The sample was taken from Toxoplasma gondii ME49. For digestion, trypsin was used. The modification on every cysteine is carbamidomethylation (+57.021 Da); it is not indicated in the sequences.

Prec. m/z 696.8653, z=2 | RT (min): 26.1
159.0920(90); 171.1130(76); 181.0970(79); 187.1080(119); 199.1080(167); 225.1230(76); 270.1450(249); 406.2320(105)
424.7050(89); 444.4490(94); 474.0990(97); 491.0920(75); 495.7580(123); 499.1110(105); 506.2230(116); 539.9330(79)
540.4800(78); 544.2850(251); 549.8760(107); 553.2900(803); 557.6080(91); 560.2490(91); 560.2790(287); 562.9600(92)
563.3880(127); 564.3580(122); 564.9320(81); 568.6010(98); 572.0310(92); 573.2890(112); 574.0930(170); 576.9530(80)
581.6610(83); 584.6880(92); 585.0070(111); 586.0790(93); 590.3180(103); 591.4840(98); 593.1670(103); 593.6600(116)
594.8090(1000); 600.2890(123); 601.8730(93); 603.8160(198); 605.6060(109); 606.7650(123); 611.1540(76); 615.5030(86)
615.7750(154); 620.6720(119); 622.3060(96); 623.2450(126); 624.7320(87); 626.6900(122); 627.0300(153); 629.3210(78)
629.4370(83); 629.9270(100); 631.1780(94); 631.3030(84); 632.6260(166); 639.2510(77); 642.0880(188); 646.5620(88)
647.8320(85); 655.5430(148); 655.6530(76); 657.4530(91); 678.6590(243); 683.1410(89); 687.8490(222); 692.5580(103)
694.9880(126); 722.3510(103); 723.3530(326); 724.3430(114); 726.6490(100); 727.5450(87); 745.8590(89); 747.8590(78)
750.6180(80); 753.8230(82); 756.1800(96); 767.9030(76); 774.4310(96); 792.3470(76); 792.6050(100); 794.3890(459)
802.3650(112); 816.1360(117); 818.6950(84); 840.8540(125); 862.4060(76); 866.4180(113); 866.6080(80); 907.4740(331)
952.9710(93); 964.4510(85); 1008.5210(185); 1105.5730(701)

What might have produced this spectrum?
1) VSTPTLATSEGTTK (confident)

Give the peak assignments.
- b2, 187.1080
- b3-H2O, 270.1450
- y4, 406.2320
- y10-H2O^2, 495.7580
- y11-H2O^2, 544.2850
- y11^2, 553.2900
- y12-H2O^2, 594.8090
- y12^2, 603.8160
- y6, 622.3060
- y7, 723.3530
- y8, 794.3890
- y9, 907.4740
- y10, 1008.5210
- y11, 1105.5730

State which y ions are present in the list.
y4, y6, y7, y8, y9, y10, y11 and y12.

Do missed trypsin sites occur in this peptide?
It has none.

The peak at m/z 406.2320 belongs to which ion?
m/z 406.2320 is y4: the last 4 residues (GTTK), charge 1+.